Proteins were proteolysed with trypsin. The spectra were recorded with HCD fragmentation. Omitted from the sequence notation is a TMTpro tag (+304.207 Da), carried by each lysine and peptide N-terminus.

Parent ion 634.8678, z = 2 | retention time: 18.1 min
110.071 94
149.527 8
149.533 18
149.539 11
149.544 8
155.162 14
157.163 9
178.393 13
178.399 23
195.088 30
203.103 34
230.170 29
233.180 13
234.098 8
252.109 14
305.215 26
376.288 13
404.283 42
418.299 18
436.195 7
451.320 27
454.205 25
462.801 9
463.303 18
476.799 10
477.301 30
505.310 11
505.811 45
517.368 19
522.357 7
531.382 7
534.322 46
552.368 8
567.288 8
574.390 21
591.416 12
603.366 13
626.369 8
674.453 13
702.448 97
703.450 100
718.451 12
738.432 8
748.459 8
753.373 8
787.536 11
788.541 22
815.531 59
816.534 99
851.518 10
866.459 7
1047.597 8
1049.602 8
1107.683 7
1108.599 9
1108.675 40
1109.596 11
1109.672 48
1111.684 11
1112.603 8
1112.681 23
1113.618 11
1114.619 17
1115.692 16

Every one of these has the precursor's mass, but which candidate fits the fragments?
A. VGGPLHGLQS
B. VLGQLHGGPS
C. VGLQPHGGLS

The answer is B.

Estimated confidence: 99%
Fragment assignments: immonium H at 110.071; y2 at 203.103; int(HGG) at 252.109; tag ion at 305.215; a1 at 376.288; b1 at 404.283; y5-H2O at 436.195; y5 at 454.205; b6²⁺ at 476.799; b7²⁺ at 505.310; b2 at 517.368; y6 at 567.288; b3 at 574.390; a4 at 674.453; b4 at 702.448; a5 at 787.536; b5 at 815.531; b8-NH3 at 1049.602